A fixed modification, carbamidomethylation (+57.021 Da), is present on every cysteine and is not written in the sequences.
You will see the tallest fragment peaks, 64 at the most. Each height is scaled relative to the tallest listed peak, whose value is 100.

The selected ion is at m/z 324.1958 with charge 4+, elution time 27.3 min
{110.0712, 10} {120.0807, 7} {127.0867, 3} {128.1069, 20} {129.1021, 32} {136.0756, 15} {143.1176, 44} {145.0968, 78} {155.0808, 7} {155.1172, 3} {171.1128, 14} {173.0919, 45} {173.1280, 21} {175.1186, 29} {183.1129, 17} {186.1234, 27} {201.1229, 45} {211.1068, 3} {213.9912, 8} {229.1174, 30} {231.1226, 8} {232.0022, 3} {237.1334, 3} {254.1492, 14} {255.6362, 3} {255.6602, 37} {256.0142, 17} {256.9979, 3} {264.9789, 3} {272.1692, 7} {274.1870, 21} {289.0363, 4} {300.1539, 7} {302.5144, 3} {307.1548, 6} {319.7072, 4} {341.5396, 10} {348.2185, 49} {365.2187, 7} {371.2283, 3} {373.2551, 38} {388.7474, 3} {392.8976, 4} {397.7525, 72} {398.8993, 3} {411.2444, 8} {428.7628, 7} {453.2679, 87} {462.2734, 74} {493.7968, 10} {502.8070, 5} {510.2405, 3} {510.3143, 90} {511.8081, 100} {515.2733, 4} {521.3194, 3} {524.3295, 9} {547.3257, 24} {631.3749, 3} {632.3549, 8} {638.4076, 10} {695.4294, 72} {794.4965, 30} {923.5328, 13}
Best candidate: VTAVEVGKHVVR 0.99
Cleavages seen: 11 of 11 | Protein: ATPase MORC2 (MORC2, Q9Y6X9) | Organism: Homo sapiens
What each peak is: {"y9++": 511.8081, "y4": 510.3143, "y8-H2O++": 453.2679, "internal TA-CO": 145.0968, "y8++": 462.2734, "y7++": 397.7525, "y6": 695.4294, "y6++": 348.2185, "b2": 201.1229, "internal TA": 173.0919, "internal AV-CO": 143.1176, "y3": 373.2551, "y4++": 255.6602, "y7": 794.4965, "internal VE": 229.1174, "y1": 175.1186, "internal GK": 186.1234, "y10++": 547.3257, "y2": 274.1870, "a2": 173.1280, "b2-H2O": 183.1129, "internal AV": 171.1128, "b3-H2O": 254.1492, "y8": 923.5328, "imm. H": 110.0712, "y9+++": 341.5396, "y5": 638.4076, "y10+++": 365.2187, "internal AVE": 300.1539, "internal TA-H2O": 155.0808, "y9-H2O++": 502.8070, "y5++": 319.7072, "internal VE-H2O": 211.1068, "internal HV": 237.1334, "y11+++": 398.8993, "b4": 371.2283}

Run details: The sample analysed here came from Homo sapiens. Proteins were digested with trypsin. The spectra were recorded with HCD fragmentation.